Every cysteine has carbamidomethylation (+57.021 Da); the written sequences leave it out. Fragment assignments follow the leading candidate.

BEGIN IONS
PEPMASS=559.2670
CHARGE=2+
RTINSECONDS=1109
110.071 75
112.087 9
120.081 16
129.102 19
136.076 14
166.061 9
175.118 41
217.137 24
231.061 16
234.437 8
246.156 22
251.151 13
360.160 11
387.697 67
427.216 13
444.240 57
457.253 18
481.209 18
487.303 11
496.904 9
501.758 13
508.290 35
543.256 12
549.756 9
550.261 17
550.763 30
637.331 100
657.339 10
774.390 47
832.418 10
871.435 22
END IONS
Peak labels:
175.118	y1 +R
508.290	y4 +SVF
637.331	y5 +E
774.390	y6 +H
387.697	y6++
444.240	y7++ +L
501.758	y8++ +D
231.061	b2 +DD
481.209	b4 +LH
550.261	prec-H2O++
550.763	prec-NH3++
251.151	int LH
110.071	immonium H
112.087	immonium R-NH3
120.081	immonium F
Interpretation: DDLHESVFR
Certainty: 99%
Elemental formula: C48H72N14O17
Explained intensity: 71%
Cleavages seen: 6 of 8
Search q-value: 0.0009
Protein: Dystonin (DST, Q03001)
Protein positions: 1097-1105
Precursor neutral mass: 1116.519 Da

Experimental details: The sample was sourced from Homo sapiens. 293FT/293T cells expressing JOSD2-HA or JOSD2-SBP (or vector); NP40/RIPA lysis; HA-bead or streptavidin pull-down; on-bead trypsin digestion; LC-MS/MS on a Q Exactive Plus. Sample details: material: cell lysate affinity pull-down. Protease: trypsin. Fragmentation: HCD; instrument: Q Exactive Plus.